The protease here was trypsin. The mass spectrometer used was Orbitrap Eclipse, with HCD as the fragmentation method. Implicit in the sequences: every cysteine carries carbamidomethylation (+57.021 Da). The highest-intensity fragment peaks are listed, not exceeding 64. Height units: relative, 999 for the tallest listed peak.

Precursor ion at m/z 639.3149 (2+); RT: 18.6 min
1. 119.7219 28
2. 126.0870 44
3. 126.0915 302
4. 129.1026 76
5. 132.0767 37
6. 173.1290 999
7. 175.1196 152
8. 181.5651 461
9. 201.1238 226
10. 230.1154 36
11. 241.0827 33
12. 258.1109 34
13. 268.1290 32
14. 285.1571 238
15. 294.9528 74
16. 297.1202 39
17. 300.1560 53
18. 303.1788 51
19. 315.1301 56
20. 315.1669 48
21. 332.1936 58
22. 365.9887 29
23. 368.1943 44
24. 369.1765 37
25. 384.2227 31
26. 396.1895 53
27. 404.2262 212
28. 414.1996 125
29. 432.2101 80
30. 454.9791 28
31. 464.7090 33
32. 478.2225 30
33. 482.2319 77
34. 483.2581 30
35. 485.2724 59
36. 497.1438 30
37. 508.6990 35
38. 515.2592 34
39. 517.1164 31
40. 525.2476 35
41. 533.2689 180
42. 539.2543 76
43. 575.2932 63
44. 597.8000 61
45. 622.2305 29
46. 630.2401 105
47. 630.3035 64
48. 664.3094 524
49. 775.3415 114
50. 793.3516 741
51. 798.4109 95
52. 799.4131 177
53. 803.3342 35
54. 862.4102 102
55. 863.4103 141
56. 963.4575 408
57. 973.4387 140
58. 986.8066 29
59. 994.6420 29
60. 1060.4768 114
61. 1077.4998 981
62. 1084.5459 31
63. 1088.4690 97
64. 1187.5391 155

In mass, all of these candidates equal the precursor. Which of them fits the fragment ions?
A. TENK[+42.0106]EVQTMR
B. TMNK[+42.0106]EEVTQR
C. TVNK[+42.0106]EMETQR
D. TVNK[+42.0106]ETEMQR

Final answer: C, TVNK[+42.0106]EMETQR. Matched b and y ions stand at 1 for A, 4 for B, 13 for C and 11 for D.

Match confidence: 0.99
Peaks accounted for:
ion	m/z
a2	173.1290
y8	1077.4998
y6	793.3516
y5	664.3094
y7	963.4575
imm K(ac)-NH3	126.0915
int. NK[+42.0106]	285.1571
b2	201.1238
y3	404.2262
y4	533.2689
y1	175.1196
int. NK[+42.0106]E	414.1996
y8-NH3	1060.4768
y6-H2O	775.3415
y7++	482.2319
y8++	539.2543
precursor-H2O++	630.3035
b4	485.2724
int. NK[+42.0106]E-H2O	396.1895
int. K[+42.0106]E	300.1560
y2	303.1788
b3	315.1669
int. TQ	230.1154
y4-H2O	515.2592
int. VNK[+42.0106]	384.2227